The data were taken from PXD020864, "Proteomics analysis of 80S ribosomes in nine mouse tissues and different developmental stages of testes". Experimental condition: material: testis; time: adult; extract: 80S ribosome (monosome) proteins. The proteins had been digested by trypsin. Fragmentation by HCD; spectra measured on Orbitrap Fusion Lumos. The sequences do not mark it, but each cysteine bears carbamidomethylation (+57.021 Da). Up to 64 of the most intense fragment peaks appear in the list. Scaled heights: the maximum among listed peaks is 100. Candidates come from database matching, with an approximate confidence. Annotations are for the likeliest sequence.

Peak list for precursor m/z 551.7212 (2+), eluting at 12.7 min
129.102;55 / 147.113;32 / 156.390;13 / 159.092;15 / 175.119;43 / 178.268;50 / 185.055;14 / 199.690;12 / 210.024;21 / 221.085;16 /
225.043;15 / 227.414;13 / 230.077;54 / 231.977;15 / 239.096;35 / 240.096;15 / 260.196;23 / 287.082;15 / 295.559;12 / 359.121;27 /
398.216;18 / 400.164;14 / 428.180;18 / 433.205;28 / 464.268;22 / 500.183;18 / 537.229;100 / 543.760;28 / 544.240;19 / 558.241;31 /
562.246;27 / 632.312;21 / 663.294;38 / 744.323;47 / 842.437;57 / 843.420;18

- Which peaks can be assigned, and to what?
  y1 at 147.113, y4 at 398.216, y5 at 558.241, y6 at 744.323, b2 at 230.077, b3 at 359.121, y1-H2O at 129.102, y7-H2O²⁺ at 428.180, imm(W) at 159.092

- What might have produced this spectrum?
  1. DNEWCGHGK (99%)

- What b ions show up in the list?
  b2 and b3.

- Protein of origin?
  Lysozyme-like protein 4 (Lyzl4, Q9D925), residues 80 to 88.

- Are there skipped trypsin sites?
  Zero missed sites.